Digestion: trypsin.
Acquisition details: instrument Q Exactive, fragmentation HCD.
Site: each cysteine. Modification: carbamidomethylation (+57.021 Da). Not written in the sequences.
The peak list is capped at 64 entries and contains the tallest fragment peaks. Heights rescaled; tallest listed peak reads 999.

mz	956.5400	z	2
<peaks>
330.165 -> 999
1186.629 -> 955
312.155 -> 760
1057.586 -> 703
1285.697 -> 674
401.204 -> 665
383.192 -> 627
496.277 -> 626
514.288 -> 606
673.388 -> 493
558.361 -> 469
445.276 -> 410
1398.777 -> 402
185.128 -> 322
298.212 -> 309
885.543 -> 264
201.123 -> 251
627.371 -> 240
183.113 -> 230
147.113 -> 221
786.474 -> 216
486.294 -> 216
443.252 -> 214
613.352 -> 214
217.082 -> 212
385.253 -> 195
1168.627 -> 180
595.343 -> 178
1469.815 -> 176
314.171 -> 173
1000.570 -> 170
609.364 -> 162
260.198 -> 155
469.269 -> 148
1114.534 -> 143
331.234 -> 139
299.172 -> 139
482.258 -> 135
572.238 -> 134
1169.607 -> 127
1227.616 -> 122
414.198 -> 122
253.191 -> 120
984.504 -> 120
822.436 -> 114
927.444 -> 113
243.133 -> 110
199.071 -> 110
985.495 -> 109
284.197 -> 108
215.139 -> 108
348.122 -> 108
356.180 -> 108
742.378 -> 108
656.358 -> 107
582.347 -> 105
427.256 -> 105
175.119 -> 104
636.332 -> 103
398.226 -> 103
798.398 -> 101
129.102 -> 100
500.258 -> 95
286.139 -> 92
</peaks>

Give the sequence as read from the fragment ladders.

In neutral form, the 2+ precursor at m/z 956.5400 has a mass of 1911.065 Da.

In the y series, reading runs from the C-terminus and begins at water plus a proton (19.018):
y1 147.113: +128.095 = K
y2 260.198: +113.085 = L/I
y3 331.234: +71.036 = A
y4 445.276: +114.042 = N
y5 558.361: +113.085 = L/I
y6 673.388: +115.027 = D
y7 786.474: +113.086 = L/I
y8 885.543: +99.069 = V
y9 1000.570: +115.027 = D
y10 1057.586: +57.016 = G
y11 1186.629: +129.043 = E
y12 1285.697: +99.068 = V
y13 1398.777: +113.080 = L/I
y14 1469.815: +71.038 = A
From the last y ion to the whole peptide (MH+): 442.26 = residues left unassigned

Starting from a proton (1.007), the b series reads from the N-terminus:
b2 201.123: +200.116 = possibly L/I + S, or T + V
b3 330.165: +129.042 = E
b4 443.252: +113.087 = L/I
b5 514.288: +71.036 = A
b6 627.371: +113.083 = L/I

Putting the steps together: <gap 200.116>ELALVEGDVLDLNALK. This is not a full sequence. Mass does not tell L from I, so L stands for either.

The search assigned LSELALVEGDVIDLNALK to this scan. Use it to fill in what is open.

200.116: LS, 200.116 by calculation
The whole peptide comes to 1911.056 Da, against 1911.065 measured.

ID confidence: high, 99%
What each peak is: {"129.102": "y1-H2O", "147.113": "y1", "183.113": "b2-H2O", "185.128": "int LA", "199.071": "int SE-H2O", "201.123": "b2", "215.139": "int EL-CO", "217.082": "int SE", "243.133": "int EL", "260.198": "y2", "284.197": "int ALV", "286.139": "int VEG", "298.212": "int LAL", "299.172": "int LNA", "312.155": "b3-H2O", "314.171": "int ELA", "330.165": "b3", "331.234": "y3", "401.204": "int SELA", "414.198": "int DLNA", "427.256": "int ELAL", "443.252": "b4", "445.276": "y4", "486.294": "a5", "496.277": "b5-H2O", "514.288": "b5", "558.361": "y5", "609.364": "b6-H2O", "627.371": "b6", "656.358": "y6-NH3", "673.388": "y6", "786.474": "y7", "885.543": "y8", "1000.570": "y9", "1057.586": "y10", "1168.627": "y11-H2O", "1169.607": "y11-NH3", "1186.629": "y11", "1285.697": "y12", "1398.777": "y13", "1469.815": "y14"}